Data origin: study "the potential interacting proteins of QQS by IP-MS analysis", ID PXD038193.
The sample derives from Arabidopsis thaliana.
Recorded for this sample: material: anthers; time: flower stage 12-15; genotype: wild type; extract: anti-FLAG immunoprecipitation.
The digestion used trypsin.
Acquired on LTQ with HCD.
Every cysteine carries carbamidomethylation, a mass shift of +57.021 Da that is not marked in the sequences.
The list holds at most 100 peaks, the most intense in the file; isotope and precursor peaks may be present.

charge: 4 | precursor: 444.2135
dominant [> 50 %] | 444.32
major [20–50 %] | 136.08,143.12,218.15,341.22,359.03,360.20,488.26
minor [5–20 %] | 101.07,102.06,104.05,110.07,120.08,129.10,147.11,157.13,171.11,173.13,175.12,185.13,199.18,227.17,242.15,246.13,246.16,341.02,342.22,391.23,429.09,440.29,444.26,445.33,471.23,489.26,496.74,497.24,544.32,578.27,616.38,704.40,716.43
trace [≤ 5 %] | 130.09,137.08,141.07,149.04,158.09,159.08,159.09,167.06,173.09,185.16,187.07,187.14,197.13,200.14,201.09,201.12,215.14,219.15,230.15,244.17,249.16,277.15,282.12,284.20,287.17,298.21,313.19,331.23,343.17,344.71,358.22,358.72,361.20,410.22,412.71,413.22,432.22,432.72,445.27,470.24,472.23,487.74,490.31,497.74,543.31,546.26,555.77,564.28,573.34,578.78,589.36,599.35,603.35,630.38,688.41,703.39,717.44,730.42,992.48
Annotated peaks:
Q immonium 101.07
E immonium 102.06
M immonium 104.05
H immonium 110.07
Y immonium 136.08
Y immonium 13C 137.08
y1-17 158.09
y1 175.12
y2 246.16
b3 282.12
y3-17 343.17
y3 360.20
y3 13C 361.20
b4 410.22
b8^2 432.22
b8^2 13C 432.72
y4-18 470.24
y4-17 471.23
y4-17 13C 472.23
b9-18^2 487.74
y4 488.26
y4 13C 489.26
b9^2 496.74
b9^2 13C 497.24
b9^2 13C2 497.74
b10^2 578.27
b10^2 13C 578.78
b9 992.48
Possible peptides:
#1 SGHKPNLEEYMQNAR, probability 0.99
Mods: none
Chemical formula: C74H116N24O25S
Calculated mass: 1772.8264 Da
Share of listed intensity explained: 28%
Bonds covered: 9 of 14
Observed mass: 1772.825 Da
Stretches of unproven order: S1-H3, P5-E8